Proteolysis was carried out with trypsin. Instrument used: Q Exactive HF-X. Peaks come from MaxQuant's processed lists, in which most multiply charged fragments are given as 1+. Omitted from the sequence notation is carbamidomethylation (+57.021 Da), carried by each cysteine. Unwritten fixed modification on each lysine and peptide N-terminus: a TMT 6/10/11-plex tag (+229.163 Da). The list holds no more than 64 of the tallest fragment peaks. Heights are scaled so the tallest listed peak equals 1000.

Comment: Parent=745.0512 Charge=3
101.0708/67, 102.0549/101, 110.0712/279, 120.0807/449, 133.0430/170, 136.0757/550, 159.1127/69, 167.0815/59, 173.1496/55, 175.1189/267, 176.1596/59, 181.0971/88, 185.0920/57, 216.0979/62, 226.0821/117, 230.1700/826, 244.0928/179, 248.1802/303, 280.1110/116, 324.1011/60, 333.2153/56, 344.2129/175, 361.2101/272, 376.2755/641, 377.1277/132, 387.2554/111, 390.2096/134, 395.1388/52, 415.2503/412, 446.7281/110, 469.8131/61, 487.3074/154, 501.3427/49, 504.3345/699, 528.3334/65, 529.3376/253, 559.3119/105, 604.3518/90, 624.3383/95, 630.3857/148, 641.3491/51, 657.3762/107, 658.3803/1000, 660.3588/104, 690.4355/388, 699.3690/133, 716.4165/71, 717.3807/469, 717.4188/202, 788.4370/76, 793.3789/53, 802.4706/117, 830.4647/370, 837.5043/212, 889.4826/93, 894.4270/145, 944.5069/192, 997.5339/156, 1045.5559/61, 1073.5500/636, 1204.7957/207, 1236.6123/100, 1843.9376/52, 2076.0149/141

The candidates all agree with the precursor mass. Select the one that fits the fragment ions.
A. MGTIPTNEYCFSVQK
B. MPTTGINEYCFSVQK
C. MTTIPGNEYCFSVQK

B, i.e. MPTTGINEYCFSVQK. Count of matched b and y ions: 10 for A, 13 for B and 10 for C.

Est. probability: 99%
What each peak is:
- 376.2755: y1
- 504.3345: y2
- 690.4355: y4
- 837.5043: y5
- 997.5339: y6
- 361.2101: b1
- 559.3119: b3
- 660.3588: b4
- 717.3807: b5
- 830.4647: b6
- 944.5069: b7
- 1073.5500: b8
- 1236.6123: b9
- 487.3074: y2-NH3
- 699.3690: b5-H2O
- 333.2153: a1
- 802.4706: a6
- 1045.5559: a8
- 216.0979: internal-NE-CO
- 226.0821: internal-NE-H2O
- 244.0928: internal-NE
- 324.1011: internal-YC
- 377.1277: internal-CFS-H2O
- 395.1388: internal-CFS
- 101.0708: Q immonium
- 102.0549: E immonium
- 120.0807: F immonium
- 133.0430: C(cam) immonium
- 136.0757: Y immonium
- 230.1700: whole tag